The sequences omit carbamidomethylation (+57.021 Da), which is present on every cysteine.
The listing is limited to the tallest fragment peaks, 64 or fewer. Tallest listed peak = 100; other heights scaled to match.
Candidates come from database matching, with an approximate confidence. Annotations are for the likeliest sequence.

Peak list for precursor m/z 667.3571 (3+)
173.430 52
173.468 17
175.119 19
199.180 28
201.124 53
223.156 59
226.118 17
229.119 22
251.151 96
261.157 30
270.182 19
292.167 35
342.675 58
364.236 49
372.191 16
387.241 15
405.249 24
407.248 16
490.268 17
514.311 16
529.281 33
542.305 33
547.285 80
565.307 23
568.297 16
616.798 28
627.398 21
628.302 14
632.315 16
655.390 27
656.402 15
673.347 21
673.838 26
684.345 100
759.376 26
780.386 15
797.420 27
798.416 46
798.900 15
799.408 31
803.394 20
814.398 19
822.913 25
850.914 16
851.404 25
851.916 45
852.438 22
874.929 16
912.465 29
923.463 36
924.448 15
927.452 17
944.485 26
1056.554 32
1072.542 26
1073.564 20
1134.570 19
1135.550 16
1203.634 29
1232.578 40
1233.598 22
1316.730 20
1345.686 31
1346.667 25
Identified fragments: 223.156 LH-CO internal; 251.151 LH internal; 261.157 y2; 292.167 b2; 342.675 y6++; 364.236 LHI internal; 372.191 y3-NH3; 387.241 b3-H2O; 405.249 b3; 490.268 y4; 514.311 a4; 529.281 y5-H2O; 542.305 b4; 547.285 y5; 616.798 y11++; 627.398 a5; 655.390 b5; 673.347 y12++; 684.345 y6; 780.386 y7-NH3; 797.420 y7; 798.416 y14++; 927.452 y8-NH3; 944.485 y8; 1056.554 b9; 1072.542 y10; 1203.634 b10; 1232.578 y11; 1316.730 b11; 1345.686 y12
Peptide call: YKLHIICGAFLHGTQNK
How sure: secure
Close rivals: -
Modifications: only the fixed ones
Molecular formula: C91H142N26O23S
Theoretical neutral mass: 1999.0462 Da
Mass error: +1.6 ppm
Matched intensity: 57%
Protein match: Glycosyltransferase, group 1 family protein (HMPREF0397_1952, D5RFG7)
Protein positions: 35-51
Protein's organism: Fusobacterium nucleatum
Observed mass: 1999.049 Da

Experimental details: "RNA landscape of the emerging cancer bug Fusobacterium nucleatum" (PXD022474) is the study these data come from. The sample originates from Fusobacterium nucleatum subsp. nucleatum ATCC 23726. The study maps the RNA landscape of Fusobacterium nucleatum and tests the regulatory sRNA FoxI by proteomics. Total protein or outer membrane fractions were analysed from bacteria carrying an empty vector, a FoxI overexpression plasmid, or a plasmid expressing the mutant FoxI-3C, with a gel region of interest analysed. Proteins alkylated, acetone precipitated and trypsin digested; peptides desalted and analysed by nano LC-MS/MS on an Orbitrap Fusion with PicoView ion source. Experimental condition: strain: ATCC 23726. The digesting enzyme was trypsin. Which instrument and fragmentation? Orbitrap Fusion and HCD.